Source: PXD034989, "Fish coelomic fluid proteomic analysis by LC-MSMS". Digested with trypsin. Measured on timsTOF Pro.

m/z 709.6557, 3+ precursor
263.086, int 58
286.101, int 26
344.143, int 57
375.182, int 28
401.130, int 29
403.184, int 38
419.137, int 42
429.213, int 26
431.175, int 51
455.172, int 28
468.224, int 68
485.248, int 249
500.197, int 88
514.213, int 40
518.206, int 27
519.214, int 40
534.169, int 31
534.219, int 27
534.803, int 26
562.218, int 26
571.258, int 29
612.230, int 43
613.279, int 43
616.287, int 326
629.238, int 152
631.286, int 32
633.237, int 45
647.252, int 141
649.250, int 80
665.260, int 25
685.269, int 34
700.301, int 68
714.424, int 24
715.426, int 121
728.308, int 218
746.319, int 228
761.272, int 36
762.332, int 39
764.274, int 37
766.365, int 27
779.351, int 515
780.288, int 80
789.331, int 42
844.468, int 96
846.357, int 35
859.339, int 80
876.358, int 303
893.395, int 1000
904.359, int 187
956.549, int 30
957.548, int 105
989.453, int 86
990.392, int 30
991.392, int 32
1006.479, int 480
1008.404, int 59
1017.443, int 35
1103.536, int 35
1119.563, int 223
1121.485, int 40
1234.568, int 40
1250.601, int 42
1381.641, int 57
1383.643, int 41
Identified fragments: y6 893.395, y5 779.351, y7 1006.479, y4 616.287, y3 485.248, b7 746.319, y8 1119.563, b7-H2O 728.308, b6-H2O 629.238, b6 647.252, y7-NH3 989.453, b8-H2O 859.339, y3-NH3 468.224, b9 1008.404, MM internal 263.086, b3 344.143, y10 1381.641, b4 431.175, DSDT internal 419.137, y9 1250.601, b11 1234.568, b10 1121.485, y5-NH3 762.332, a4 403.184, b9-H2O M+1 991.392, b9-H2O 990.392
Proposed sequence: DLDSDTVMMLINYMYFR
How sure: firm
PTMs: none; Molecular formula: C94H143N21O29S3; Precursor mass error: -3.3 ppm; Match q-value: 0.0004